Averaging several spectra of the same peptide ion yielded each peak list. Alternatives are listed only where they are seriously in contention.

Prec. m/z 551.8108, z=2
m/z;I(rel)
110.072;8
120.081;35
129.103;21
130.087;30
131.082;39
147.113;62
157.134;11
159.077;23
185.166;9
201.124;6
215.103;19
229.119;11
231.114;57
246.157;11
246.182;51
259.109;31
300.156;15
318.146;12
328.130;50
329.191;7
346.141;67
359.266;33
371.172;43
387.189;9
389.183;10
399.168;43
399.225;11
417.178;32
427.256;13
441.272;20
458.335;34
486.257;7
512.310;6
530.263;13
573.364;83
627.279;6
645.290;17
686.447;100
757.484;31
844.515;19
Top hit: Q[Gln->pyro-Glu]FSALDVLVK - 0.99
PTMs: cyclisation to pyroglutamate on Q1
Elemental formula: C52H83N11O15
Calculated mass: 1101.6070 Da
Share of listed intensity explained: 91%
Residues whose order the peaks leave open: Q1-F2
Assigned peaks: 120.081 immonium F, 129.103 y1-H2O, 130.087 y1-NH3, 131.082 SA-CO internal, 147.113 y1, 159.077 SA internal, 201.124 LD-CO internal, 215.103 DV internal, 229.119 LD internal, 231.114 a2, 246.182 y2, 259.109 b2, 300.156 ALD internal, 318.146 a3, 328.130 b3-H2O, 346.141 b3, 359.266 y3, 387.189 SALD internal, 389.183 a4, 399.168 b4-H2O, 399.225 ALDV internal, 417.178 b4, 427.256 DVLV internal, 441.272 LDVL internal, 458.335 y4, 530.263 b5, 573.364 y5, 627.279 b6-H2O, 645.290 b6, 686.447 y6, 757.484 y7, 844.515 y8

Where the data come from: Species sampled: Escherichia coli. MS/MS fragmentation: HCD.